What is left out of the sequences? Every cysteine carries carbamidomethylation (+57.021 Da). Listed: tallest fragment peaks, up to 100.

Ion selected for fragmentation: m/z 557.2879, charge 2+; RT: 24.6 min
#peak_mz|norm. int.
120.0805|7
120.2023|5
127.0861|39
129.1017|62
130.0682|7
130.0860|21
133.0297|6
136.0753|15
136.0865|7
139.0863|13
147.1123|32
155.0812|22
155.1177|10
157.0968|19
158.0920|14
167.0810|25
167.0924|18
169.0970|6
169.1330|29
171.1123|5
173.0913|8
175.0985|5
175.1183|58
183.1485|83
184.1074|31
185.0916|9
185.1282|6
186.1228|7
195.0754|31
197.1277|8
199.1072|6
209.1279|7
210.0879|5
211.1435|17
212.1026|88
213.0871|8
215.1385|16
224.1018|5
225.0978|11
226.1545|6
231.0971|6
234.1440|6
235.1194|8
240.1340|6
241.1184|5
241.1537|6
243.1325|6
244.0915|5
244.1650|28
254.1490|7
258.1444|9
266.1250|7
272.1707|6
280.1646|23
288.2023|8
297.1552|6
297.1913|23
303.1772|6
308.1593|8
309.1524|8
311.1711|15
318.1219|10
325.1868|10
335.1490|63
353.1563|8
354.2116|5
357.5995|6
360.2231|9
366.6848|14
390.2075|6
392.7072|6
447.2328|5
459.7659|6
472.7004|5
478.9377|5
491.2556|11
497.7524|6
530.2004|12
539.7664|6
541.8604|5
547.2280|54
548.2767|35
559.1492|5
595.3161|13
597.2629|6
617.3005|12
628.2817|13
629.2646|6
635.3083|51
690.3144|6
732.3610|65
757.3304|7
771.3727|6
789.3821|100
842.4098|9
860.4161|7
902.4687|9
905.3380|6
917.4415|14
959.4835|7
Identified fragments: 175.1183 -> y1 +R; 303.1772 -> y3 +GA; 390.2075 -> y4 +S; 491.2556 -> y5 +T; 548.2767 -> y6 +G; 635.3083 -> y7 +S; 732.3610 -> y8 +P; 366.6848 -> y8^2; 789.3821 -> y9 +G; 902.4687 -> y10 +L; 959.4835 -> y11 +G; 155.0812 -> b1 +[Delta:H(2)C(2)]-Q; 212.1026 -> b2 +G; 325.1868 -> b3 +L; 158.0920 -> y1-NH3; 617.3005 -> y7-H2O; 309.1524 -> y7-H2O^2; 771.3727 -> y9-H2O; 195.0754 -> b2-NH3; 308.1593 -> b3-NH3; 127.0861 -> a1; 184.1074 -> a2; 297.1913 -> a3; 157.0968 -> int. PS-CO; 167.0810 -> int. PS-H2O; 171.1123 -> int. GL; 185.0916 -> int. PS
Ranked matches: {"[Delta:H(2)C(2)]-QGLGPSGTSGAR": "probable"}
Modified residues: an acetaldehyde adduct on the N-terminus
Monoisotopic mass: 1112.5574 Da
Error: +3.4 ppm
Backbone bonds with an ion: 10 of 11
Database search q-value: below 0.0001
Protein's organism: Homo sapiens
Observed mass: 1112.561 Da
Residues whose order the peaks leave open: G10-A11

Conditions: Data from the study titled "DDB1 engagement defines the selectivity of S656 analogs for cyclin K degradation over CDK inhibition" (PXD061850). The sample comes from Homo sapiens. Sample conditions: strain: OCI-AML5; material: cells. Protease used: trypsin. MS2 spectra: HCD, acquired on Q Exactive HF.